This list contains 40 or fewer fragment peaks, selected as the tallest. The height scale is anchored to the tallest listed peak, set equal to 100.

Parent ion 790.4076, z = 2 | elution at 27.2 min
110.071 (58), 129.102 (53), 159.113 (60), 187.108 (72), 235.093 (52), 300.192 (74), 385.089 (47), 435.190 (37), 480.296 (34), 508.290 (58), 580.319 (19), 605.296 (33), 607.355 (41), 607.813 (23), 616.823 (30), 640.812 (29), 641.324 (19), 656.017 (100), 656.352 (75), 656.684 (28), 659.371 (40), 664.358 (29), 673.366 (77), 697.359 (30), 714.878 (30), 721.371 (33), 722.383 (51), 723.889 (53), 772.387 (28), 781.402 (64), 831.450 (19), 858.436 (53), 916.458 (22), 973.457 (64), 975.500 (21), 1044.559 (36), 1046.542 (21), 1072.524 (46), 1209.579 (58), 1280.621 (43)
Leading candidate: SVIAHVDHGKSTLTD (99%)
Modifications: none
Elemental formula: C67H110N20O24
Theoretical neutral mass: 1578.8002 Da
Precursor mass error: +0.3 ppm
Explained intensity: 71%
Backbone bonds with an ion: 12 of 14
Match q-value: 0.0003
Source protein: Elongation factor 2 (EEF2, P13639)
Position in protein: 23-37
Organism: Homo sapiens
Precursor neutral mass: 1578.801 Da
Order taken from the database: S1-V2, S11-T12
Marked peaks:
110.071  H immonium
159.113  a2
187.108  b2
235.093  y2
300.192  b3
480.296  a5
508.290  b5
605.296  y11++
607.355  b6
607.813  b12-H2O++
616.823  b12++
640.812  y12++
664.358  y6
673.366  b13++
697.359  y13++
714.878  b14-H2O++
721.371  y7
722.383  b7
723.889  b14++
781.402  p-H2O++
858.436  y8
916.458  b9
973.457  y9
1044.559  b10
1072.524  y10
1209.579  y11
1280.621  y12

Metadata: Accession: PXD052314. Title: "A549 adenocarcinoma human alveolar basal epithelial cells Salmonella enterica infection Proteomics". Species listed for the study: Escherichia coli and Homo sapiens. Conditions of this sample: strain: A549; material: cells. No protease was added before measurement. Peptides were fragmented with HCD and the spectra were recorded on Orbitrap Exploris 480.